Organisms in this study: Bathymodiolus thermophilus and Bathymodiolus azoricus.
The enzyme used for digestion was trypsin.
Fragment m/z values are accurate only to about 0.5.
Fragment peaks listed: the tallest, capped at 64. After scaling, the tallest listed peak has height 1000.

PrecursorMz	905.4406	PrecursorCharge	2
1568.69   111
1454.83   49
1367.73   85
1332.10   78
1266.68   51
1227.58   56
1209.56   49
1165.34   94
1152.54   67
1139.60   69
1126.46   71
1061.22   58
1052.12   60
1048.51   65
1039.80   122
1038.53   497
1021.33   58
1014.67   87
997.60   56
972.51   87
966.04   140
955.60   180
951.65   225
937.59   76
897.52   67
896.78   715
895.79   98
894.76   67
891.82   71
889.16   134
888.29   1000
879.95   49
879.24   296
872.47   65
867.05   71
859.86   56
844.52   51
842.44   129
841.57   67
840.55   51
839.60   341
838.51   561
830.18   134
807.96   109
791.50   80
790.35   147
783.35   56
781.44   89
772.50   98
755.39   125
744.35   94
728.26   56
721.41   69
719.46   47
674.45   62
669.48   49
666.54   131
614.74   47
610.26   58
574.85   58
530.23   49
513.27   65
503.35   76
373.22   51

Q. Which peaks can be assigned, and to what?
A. [(503.35, "y4+"), (666.54, "y5+ +Y"), (781.44, "y6+ +D"), (838.51, "y7+ +G"), (951.65, "y8+ +L"), (1038.53, "y9+ +S"), (1367.73, "y12+ +SNQ"), (1454.83, "y13+ +S"), (1568.69, "y14+ +N"), (530.23, "b5+"), (772.50, "b7+ +NQ"), (972.51, "b9+ +SL"), (513.27, "b5-NH3+"), (755.39, "b7-NH3+"), (842.44, "b8-NH3+"), (955.60, "b9-NH3+"), (1126.46, "b11-H2O+"), (744.35, "a7+"), (896.78, "precursor-H2O++"), (839.60, "y7+ iso1")]

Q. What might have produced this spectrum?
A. QLNSSNQSLGDYNTLR
Probability correct: 0.99
Could also be: none found

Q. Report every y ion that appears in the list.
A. y4, y5, y6, y7, y8, y9, y12, y13 and y14.

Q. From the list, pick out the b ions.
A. b5, b7 and b9.

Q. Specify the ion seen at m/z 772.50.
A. What appears at m/z 772.50 is b7+, namely the first 7 residues (QLNSSNQ), charge 1+.